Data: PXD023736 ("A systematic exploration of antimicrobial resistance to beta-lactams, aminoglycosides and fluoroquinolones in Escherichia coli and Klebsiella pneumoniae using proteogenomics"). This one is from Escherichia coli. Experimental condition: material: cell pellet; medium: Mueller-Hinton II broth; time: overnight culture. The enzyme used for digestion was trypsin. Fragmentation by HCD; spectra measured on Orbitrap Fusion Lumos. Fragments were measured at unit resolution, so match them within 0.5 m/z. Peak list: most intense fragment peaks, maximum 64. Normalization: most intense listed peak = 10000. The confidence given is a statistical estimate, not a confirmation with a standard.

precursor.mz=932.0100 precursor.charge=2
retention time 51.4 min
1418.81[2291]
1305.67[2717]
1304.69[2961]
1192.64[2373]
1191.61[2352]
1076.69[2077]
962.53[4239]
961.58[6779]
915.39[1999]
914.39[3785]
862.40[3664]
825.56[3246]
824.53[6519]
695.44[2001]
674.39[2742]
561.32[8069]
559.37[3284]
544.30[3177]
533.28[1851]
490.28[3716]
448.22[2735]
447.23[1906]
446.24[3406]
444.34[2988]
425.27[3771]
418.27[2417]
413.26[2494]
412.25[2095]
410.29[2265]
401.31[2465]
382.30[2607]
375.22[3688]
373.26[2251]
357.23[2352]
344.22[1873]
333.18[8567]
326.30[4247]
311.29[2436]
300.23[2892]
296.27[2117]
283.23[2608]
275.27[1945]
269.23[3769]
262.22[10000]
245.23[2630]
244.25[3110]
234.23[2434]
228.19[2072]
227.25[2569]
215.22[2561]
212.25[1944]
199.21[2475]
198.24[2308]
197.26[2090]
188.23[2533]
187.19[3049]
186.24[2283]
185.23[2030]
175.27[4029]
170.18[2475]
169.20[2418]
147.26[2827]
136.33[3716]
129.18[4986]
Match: M[Oxidation]NAIIIDDHPLAIAAIR (firm, 99%)
Modified residues: oxidation on M1
Theoretical neutral mass: 1862.0084 Da
Precursor error: -1.6 ppm
Backbone bonds with an ion: 9 of 16
From protein: DNA-binding transcriptional activator EvgA (evgA, P0ACZ6)
Observed mass: 1862.005 Da
Order not shown by the fragments: M1-N2, P10-I16
Peak annotations:
- y(1) +R, 175.27
- y(8), 824.53
- y(9) +H, 961.58
- y(10) +D, 1076.69
- y(11) +D, 1191.61
- y(12) +I, 1304.69
- b(2) +M[Oxidation]N, 262.22
- b(3) +A, 333.18
- b(4) +I, 446.24
- b(5) +I, 559.37
- y(4)-H2O, 412.25
- y(4)-NH3, 413.26
- a(2), 234.23
- a(4), 418.27
- y(8) isotope, 825.56
- y(9) isotope, 962.53
- y(12) isotope, 1305.67